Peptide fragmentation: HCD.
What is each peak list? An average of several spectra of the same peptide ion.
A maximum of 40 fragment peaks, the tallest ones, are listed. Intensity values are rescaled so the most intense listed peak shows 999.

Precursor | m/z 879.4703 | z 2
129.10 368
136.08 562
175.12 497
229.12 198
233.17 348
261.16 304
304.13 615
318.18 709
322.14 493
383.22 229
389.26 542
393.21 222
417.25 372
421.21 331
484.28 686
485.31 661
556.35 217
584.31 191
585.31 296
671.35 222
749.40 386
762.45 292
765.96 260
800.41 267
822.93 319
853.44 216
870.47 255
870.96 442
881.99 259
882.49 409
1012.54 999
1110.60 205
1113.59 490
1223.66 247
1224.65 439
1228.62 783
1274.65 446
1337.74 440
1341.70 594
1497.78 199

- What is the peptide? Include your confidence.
    IFGVIDTPQKFEAHR [99%]

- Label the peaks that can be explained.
  m/z 175.12: y1
m/z 229.12: int(ID)
m/z 233.17: a2
m/z 261.16: b2
m/z 318.18: b3
m/z 383.22: y3
m/z 389.26: a4
m/z 417.25: b4
m/z 671.35: y11²⁺
m/z 749.40: y13²⁺
m/z 822.93: y14²⁺
m/z 870.47: parent-H2O²⁺
m/z 870.96: parent-NH3²⁺
m/z 1012.54: y8
m/z 1113.59: y9
m/z 1228.62: y10
m/z 1341.70: y11
m/z 1497.78: y13

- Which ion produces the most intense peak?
  For m/z 1012.54, the assignment is y8: the last 8 residues (PQKFEAHR), charge 1+.

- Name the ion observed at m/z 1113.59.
  m/z 1113.59 represents y9, namely the last 9 residues (TPQKFEAHR), charge 1+.

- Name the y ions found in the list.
  y1, y3, y8, y9, y10, y11, y13 and y14.

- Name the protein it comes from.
  Cytochrome c-type protein NapC (napC, P0ABL5), residues 114 to 128.